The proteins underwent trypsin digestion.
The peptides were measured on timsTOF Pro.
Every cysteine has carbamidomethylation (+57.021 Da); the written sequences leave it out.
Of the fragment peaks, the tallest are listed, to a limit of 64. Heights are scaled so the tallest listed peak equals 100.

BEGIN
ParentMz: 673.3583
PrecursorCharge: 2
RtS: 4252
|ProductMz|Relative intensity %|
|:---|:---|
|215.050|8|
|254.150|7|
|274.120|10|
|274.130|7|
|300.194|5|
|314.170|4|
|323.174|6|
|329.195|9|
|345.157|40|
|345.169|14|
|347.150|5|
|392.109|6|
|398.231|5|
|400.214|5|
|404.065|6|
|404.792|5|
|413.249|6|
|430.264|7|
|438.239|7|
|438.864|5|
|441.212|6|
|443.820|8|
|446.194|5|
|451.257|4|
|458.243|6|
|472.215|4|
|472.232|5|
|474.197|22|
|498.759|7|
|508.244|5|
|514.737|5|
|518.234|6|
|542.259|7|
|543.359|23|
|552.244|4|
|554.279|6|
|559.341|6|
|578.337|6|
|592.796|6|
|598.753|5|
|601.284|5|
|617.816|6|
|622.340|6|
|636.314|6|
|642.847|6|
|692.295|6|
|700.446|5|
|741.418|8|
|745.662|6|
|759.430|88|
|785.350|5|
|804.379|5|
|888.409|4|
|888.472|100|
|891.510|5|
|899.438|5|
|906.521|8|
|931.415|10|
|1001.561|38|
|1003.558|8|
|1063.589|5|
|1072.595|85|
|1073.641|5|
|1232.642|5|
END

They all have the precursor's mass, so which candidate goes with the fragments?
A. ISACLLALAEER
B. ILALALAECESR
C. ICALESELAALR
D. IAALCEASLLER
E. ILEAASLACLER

C: ICALESELAALR. Matched ions (b and y): 1 for A, 1 for B, 9 for C, 1 for D and 1 for E.

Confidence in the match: 0.99
Fragment matches:
* 274.120 = b2
* 314.170 = internal ALE
* 345.157 = b3
* 413.249 = y4-NH3
* 458.243 = b4
* 474.197 = internal CALE
* 543.359 = y5
* 741.418 = y7-H2O
* 759.430 = y7
* 785.350 = b7-H2O
* 888.472 = y8
* 1001.561 = y9
* 1072.595 = y10
* 1232.642 = y11